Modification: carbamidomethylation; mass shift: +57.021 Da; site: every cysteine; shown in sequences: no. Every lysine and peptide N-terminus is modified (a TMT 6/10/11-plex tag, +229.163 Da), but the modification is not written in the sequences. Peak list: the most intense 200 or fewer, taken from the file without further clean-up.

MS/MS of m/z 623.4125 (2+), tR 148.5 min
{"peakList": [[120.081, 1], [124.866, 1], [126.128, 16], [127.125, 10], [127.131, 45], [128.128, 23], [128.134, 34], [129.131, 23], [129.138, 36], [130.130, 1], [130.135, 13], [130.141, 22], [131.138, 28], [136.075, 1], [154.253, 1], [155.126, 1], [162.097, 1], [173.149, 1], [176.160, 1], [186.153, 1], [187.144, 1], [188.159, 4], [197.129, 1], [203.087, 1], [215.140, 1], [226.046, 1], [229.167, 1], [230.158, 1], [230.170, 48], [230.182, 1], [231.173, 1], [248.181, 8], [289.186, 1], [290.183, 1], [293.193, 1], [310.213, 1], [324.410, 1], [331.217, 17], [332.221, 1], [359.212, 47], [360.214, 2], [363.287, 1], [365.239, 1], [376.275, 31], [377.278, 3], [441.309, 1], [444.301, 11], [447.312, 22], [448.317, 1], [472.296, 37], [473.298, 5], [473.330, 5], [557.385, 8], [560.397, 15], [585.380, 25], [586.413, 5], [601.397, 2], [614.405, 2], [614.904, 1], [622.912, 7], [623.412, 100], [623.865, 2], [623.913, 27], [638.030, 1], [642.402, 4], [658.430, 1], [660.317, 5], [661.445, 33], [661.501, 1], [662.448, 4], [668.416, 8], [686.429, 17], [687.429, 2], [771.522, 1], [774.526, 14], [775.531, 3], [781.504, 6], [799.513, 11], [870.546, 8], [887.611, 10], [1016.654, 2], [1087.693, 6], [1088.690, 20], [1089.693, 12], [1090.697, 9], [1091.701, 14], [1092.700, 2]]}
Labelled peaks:
  376.28 y1 +K
  447.31 y2 +A
  560.40 y3 +L
  661.45 y4 +T
  774.53 y5 +I
  887.61 y6 +L
  359.21 b1 +E
  472.30 b2 +L
  585.38 b3 +I
  686.43 b4 +T
  799.51 b5 +L
  870.55 b6 +A
  668.42 b4-H2O
  781.50 b5-H2O
  331.22 a1
  557.39 a3
  658.43 a4
  771.52 a5
  614.41 precursor-H2O 2+
  623.41 precursor 2+
  187.14 internal IT-CO
  197.13 internal IT-H2O
  215.14 internal IT
  441.31 internal LITL
  230.17 cleaved tag
  126.13 reporter ion
  127.13 reporter ion
  127.13 reporter ion
  128.13 reporter ion
  128.13 reporter ion
  129.13 reporter ion
  129.14 reporter ion
  130.13 reporter ion
  130.14 reporter ion
  130.14 reporter ion
  131.14 reporter ion
  231.17 cleaved tag M+1
  332.22 a1 M+1
  360.21 b1 M+1
  377.28 y1 M+1
  448.32 y2 M+1
  473.30 b2 M+1
  614.90 precursor-H2O 2+ M+1
  623.91 precursor 2+ M+1
  662.45 y4 M+1
  687.43 b4 M+1
  775.53 y5 M+1
Potential peptides:
* ELITLAK | firm, 99%
Modifications: only the fixed ones
Molecular formula: C52[13C]8H106N10[15N]2O15
Mass error: -0.4 ppm
Explained intensity: 84%
Bond coverage: 6 of 6
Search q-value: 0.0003
Species: Homo sapiens
Measured neutral mass: 1244.810 Da
Stretches of unproven order: none

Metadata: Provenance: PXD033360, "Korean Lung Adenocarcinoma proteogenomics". Derived from Homo sapiens. Sample details: material: lung tissue; clinical group: never-smoker lung adenocarcinoma without EGFR or ALK alteration; extract: tryptic peptides, high-pH reversed-phase fraction, global proteome; fraction: 15. The proteins had been digested by trypsin. MS instrument: Q Exactive | fragmentation: HCD.